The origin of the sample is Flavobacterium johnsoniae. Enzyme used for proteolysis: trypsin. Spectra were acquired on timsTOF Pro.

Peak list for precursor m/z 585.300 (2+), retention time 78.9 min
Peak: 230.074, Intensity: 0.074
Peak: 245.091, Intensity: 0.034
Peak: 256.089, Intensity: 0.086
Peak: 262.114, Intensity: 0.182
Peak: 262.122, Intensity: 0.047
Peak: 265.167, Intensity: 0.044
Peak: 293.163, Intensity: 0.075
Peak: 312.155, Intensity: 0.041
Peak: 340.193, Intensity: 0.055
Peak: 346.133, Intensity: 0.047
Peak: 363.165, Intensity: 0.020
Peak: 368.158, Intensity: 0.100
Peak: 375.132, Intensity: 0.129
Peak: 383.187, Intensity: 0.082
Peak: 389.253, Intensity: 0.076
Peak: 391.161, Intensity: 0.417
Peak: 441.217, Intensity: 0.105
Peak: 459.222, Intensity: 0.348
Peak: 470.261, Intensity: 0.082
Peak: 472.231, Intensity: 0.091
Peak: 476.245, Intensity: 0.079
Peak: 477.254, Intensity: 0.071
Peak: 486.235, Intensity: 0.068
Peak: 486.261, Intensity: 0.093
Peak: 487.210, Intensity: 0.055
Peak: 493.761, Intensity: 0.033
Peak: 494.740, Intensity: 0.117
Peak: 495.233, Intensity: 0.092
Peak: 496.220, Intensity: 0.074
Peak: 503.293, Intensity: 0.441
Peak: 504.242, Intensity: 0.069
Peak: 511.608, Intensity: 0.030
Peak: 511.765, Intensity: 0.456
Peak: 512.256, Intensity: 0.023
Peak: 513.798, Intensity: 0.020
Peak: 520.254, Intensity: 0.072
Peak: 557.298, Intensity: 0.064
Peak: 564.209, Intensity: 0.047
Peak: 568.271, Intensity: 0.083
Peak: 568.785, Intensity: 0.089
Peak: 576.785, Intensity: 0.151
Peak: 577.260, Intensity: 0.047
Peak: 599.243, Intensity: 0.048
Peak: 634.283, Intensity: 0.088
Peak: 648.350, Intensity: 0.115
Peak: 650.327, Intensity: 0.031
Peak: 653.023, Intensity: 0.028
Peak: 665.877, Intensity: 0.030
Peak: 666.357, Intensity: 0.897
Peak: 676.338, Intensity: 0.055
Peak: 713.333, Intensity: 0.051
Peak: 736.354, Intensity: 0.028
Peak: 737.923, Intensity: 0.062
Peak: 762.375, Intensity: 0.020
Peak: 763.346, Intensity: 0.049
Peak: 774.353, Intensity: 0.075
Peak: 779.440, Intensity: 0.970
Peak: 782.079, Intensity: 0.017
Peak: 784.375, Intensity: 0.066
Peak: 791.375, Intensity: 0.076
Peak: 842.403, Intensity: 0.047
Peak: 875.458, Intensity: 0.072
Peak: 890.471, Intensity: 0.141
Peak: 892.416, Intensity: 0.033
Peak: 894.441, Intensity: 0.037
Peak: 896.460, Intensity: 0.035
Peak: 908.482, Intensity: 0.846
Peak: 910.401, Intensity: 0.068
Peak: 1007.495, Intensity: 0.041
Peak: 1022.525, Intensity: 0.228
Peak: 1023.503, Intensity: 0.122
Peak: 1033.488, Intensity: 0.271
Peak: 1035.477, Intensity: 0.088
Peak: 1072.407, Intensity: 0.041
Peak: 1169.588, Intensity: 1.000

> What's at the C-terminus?
Residue: lysine (K).

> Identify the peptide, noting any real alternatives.
FNELYNGGKK
Assignment confidence: very high, 99%

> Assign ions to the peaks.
{"245.091": "b_2-NH3+", "262.122": "b_2+", "363.165": "a_3+", "389.253": "y_4+", "391.161": "b_3+", "486.235": "b_4-H2O+", "486.261": "y_5-NH3+", "503.293": "y_5+", "504.242": "b_4+", "511.765": "y_9++", "576.785": "parent-NH3++", "666.357": "y_6+", "763.346": "b_6-H2O+", "779.440": "y_7+", "890.471": "y_8-H2O+", "908.482": "y_8+", "1022.525": "y_9+", "1169.588": "parent+"}